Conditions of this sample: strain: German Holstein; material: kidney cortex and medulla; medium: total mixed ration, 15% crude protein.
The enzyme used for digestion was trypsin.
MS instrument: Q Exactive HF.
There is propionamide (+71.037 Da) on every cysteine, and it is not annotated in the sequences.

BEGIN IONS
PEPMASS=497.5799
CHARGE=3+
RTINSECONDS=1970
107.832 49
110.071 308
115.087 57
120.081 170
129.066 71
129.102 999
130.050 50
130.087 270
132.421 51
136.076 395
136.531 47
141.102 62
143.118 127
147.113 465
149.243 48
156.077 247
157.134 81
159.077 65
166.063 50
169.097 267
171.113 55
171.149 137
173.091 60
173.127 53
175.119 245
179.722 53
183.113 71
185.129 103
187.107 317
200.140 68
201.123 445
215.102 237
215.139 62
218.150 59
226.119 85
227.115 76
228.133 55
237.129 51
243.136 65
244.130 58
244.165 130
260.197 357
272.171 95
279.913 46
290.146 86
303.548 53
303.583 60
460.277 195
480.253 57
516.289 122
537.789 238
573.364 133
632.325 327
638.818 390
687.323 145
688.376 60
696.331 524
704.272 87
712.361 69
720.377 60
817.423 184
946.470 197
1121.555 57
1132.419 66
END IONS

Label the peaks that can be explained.
| m/z | ion |
|---|---|
| 129.102 | y1-H2O |
| 130.087 | y1-NH3 |
| 147.113 | y1 |
| 187.107 | a2 |
| 215.102 | b2 |
| 260.197 | y2 |
| 460.277 | y4 |
| 537.789 | y9^2 |
| 573.364 | y5 |
| 638.818 | y11^2 |
| 687.323 | y12-H2O^2 |
| 696.331 | y12^2 |
| 817.423 | y7 |
| 946.470 | y8 |

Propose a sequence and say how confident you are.
VDSDKEEDIAELK
Est. probability: 99%

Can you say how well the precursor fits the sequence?
The m/z should be 497.5789 in theory, so the error is +2.1 ppm.

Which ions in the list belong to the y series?
y1, y2, y4, y5, y7, y8, y9, y11 and y12.

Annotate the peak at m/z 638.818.
The ion at m/z 638.818 is y11^2, corresponding to the last 11 residues (SDKEEDIAELK), charge 2+.

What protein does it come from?
Rap1 GTPase-GDP dissociation stimulator 1 (RAP1GDS1, Q04173), residues 279 to 291.